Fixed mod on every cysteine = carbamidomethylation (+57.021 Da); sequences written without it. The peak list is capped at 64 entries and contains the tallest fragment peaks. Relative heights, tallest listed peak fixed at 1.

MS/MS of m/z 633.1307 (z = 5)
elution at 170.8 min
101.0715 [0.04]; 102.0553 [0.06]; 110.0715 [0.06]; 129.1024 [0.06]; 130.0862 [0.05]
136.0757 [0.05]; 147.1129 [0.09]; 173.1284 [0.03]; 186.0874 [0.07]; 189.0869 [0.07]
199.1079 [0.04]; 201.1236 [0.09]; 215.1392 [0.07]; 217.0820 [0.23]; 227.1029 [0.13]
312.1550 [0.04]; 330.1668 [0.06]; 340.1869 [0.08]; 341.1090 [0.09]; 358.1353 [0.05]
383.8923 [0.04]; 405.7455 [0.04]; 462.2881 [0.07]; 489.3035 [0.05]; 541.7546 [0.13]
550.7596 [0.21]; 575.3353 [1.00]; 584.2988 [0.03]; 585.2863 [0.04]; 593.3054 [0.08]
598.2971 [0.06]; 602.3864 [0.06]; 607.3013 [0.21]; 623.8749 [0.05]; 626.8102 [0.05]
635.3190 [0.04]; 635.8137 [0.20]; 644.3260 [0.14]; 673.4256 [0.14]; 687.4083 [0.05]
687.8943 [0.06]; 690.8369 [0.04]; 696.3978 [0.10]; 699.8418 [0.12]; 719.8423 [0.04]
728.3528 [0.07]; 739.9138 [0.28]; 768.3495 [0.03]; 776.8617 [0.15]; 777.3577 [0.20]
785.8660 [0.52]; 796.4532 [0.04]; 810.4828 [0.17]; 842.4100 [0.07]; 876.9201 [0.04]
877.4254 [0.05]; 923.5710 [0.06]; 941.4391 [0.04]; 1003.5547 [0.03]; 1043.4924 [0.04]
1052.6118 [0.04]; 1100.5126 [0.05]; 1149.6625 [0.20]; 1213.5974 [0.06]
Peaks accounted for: 101.0715 Q immonium | 102.0553 a1 | 110.0715 H immonium | 129.1024 y1-18 | 130.0862 y1-17 | 136.0757 Y immonium | 147.1129 y1 | 173.1284 int. LS-28 | 186.0874 int. GQ | 189.0869 int. SE-28 | 199.1079 int. PE-28 | 201.1236 int. LS | 215.1392 int. LT | 217.0820 int. SE | 227.1029 int. PE | 312.1550 int. LSE-18 | 330.1668 int. LSE | 340.1869 int. ELP | 358.1353 int. GQGD | 383.8923 y11^3+ | 405.7455 y8^2+ | 462.2881 y9^2+ | 489.3035 y5 | 541.7546 b9-18^2+ | 550.7596 b9^2+ | 575.3353 y11^2+ | 598.2971 b10-18^2+ | 602.3864 y6 | 607.3013 b10^2+ | 626.8102 b11-18^2+ | 635.8137 b11^2+ | 673.4256 y7 | 690.8369 b12-18^2+ | 696.3978 y13^2+ | 699.8418 b12^2+ | 719.8423 b13-17^2+ | 728.3528 b13^2+ | 739.9138 y14^2+ | 776.8617 b14-18^2+ | 777.3577 b14-17^2+ | 785.8660 b14^2+ | 796.4532 y15^2+ | 810.4828 y8 | 842.4100 b15^2+ | 876.9201 b16-18^2+ | 877.4254 b16-18^2+ isotope | 923.5710 y9 | 941.4391 b17-18^2+ | 1043.4924 b8 | 1052.6118 y10 | 1100.5126 b9 | 1149.6625 y11 | 1213.5974 b10
Interpretation: ETYHRINEGIGQGDLSELPELHALTAGLK, probability 99%
Modified residues: none | Monoisotopic mass: 3160.6153 Da | Matched intensity: 90% | Bonds covered: 17 of 28 | Protein's organism: Homo sapiens | Measured neutral mass: 3160.617 Da | Stretches of unproven order: E1-E8, E17-L18, T25-L28

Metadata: Sample origin: Homo sapiens. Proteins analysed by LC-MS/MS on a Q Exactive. Conditions of this sample: method: Q Exactive, LC-MS/MS. The digestion used trypsin. Peptide fragmentation: HCD.